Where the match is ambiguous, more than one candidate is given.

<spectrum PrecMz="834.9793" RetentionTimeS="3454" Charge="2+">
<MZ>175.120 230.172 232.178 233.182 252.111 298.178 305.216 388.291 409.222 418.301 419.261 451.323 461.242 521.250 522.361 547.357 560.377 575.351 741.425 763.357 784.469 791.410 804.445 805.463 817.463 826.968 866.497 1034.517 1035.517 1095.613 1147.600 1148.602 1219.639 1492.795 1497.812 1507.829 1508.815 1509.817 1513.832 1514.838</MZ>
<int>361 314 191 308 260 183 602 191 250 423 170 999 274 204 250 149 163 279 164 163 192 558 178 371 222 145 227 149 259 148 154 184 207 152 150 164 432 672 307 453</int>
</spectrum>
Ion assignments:
451.323  y1
522.361  y2
419.261  b1
575.351  b3
1034.517  b7
1147.600  b8
547.357  a3
305.216  intact tag
1148.602  b8 isotope
Sequence: [TMTpro]-NGVSEENLAK[TMTpro]
How sure: 99%
PTMs: a TMTpro tag on the N-terminus and a TMTpro tag on K10
Chemical formula: C59[13C]14H123N15[15N]4O24
Matched intensity: 26%
Protein: Syntaxin-binding protein 2 (Stxbp2, Q64324)
Position in protein: 415-424
Protein's organism: Mus musculus
Residues whose order the peaks leave open: G2-V3, S4-N7

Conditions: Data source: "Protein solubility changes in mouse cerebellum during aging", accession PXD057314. Sample source (organism): Mus musculus. The study examines how protein solubility in mouse cerebellum changes with age, profiling soluble and insoluble (insolubilome) tissue fractions. Samples were pooled in one 18-plex TMT set, and each run is one basic pH reverse phase fraction of that pooled mix. Experimental condition: run type: fraction series; material: cerebellum; fraction: 54. Enzyme used for proteolysis: trypsin. Tandem mass spectra were obtained on Orbitrap Exploris 480 by means of HCD fragmentation.